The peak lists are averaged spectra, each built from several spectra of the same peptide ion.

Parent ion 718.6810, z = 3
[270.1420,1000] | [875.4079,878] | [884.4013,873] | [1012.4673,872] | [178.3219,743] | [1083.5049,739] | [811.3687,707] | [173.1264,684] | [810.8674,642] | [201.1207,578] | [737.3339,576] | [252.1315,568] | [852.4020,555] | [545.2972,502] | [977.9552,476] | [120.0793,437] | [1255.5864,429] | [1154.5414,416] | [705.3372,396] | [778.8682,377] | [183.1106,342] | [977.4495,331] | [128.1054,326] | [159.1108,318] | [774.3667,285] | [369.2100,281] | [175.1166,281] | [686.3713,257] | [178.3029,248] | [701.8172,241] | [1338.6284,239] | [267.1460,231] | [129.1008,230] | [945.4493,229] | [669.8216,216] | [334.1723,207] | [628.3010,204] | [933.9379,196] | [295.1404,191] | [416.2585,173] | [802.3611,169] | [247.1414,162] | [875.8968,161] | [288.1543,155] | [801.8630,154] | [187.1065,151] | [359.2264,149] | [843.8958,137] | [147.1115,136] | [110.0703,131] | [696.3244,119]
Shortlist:
1. VTSVFFAM(+15.99)TAAHTNDELQR [near certain]
Modifications: oxidation on M8
Molecular formula: C93H144N26O31S
Explained intensity: 85%
Protein match: Dipeptidyl carboxypeptidase (dcp, P24171)
Protein positions: 72-90
Protein's organism: Escherichia coli
Residues whose order the peaks leave open: V1-T2, N14-D15, L17-Q18
Fragment annotation:
mz,ion
110.0703,immonium H
120.0793,immonium F
159.1108,internal-SV-CO
173.1264,a2
175.1166,y1
183.1106,b2-H2O
187.1065,internal-SV
201.1207,b2
247.1414,internal-VF
267.1460,internal-FF-CO
270.1420,b3-H2O
288.1543,b3
295.1404,internal-FF
334.1723,internal-SVF
369.2100,b4-H2O
416.2585,y3
545.2972,y4
628.3010,y11^2
669.8216,y12-CH4SO^2
701.8172,y12^2
705.3372,y13-CH4SO^2
737.3339,y13^2
774.3667,y6
778.8682,y14-CH4SO^2
801.8630,y14-H2O^2
802.3611,y14-NH3^2
810.8674,y14^2
811.3687,y14^2 iso1
852.4020,y15-CH4SO^2
875.4079,y7
875.8968,y15-NH3^2
884.4013,y15^2
933.9379,y16^2
945.4493,y17-CH4SO^2
977.4495,y17^2
977.9552,y17^2 iso1
1012.4673,y8
1083.5049,y9
1154.5414,y10
1255.5864,y11
1338.6284,y12-CH4SO

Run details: Organism: Escherichia coli. Precursor fragmentation: HCD.